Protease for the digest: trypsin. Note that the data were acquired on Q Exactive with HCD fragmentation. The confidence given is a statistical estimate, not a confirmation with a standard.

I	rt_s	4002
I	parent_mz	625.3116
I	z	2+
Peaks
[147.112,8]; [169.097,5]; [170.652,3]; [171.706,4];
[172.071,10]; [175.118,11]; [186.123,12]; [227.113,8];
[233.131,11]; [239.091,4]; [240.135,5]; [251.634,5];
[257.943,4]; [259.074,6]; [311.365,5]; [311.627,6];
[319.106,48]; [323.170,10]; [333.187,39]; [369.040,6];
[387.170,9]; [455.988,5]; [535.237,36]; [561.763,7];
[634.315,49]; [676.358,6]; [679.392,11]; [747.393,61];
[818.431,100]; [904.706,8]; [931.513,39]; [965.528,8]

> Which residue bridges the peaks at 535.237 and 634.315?
Between the peaks lies a gap of 99.078, matching valine (V), for which the residue mass is 99.068.

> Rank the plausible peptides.
1. GNM[Oxidation]IAIVSDGTR | near certain

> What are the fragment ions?
175.118 [y1], 333.187 [y3], 535.237 [y5], 634.315 [y6], 747.393 [y7], 818.431 [y8], 931.513 [y9], 172.071 [b2], 319.106 [b3]

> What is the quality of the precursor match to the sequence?
Calc. m/z 625.3139, error -3.7 ppm.

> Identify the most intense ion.
m/z 818.431: y8, the last 8 residues (AIVSDGTR), charge 1+.